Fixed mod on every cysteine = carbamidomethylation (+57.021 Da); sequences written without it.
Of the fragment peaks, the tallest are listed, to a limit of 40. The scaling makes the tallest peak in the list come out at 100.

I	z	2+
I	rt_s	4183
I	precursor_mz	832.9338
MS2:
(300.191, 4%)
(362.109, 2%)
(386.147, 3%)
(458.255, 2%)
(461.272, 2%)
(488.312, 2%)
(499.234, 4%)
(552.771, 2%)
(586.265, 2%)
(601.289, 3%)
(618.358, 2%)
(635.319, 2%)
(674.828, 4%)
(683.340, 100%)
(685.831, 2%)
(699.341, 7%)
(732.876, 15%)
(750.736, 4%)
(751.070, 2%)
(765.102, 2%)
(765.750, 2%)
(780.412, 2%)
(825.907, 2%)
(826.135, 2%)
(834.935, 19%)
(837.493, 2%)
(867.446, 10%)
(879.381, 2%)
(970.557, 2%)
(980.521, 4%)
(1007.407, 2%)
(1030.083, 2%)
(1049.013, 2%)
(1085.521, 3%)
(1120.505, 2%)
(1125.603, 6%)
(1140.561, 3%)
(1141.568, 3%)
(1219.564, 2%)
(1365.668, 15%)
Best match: SLVPQCISYEELVK
Match probability: 99%
Other candidates: none
Mods: only the fixed ones; Monoisotopic mass: 1663.8491 Da; Matched intensity: 69%; Cleavages seen: 7 of 13; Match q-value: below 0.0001
What each peak is: 683.340 -> y11^2, 732.876 -> y12^2, 1365.668 -> y11, 867.446 -> y7, 980.521 -> y8, 300.191 -> b3, 499.234 -> internal PQCI, 674.828 -> y11-NH3^2, 1141.568 -> y9+i, 1140.561 -> y9, 386.147 -> internal PQC, 780.412 -> y6, 586.265 -> internal PQCIS, 488.312 -> y4

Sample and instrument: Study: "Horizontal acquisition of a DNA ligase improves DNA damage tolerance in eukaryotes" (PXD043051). Sample: Adineta vaga. Experimental condition: material: whole animal soluble protein extract. Proteins were proteolysed with trypsin. Spectrometer: timsTOF Pro.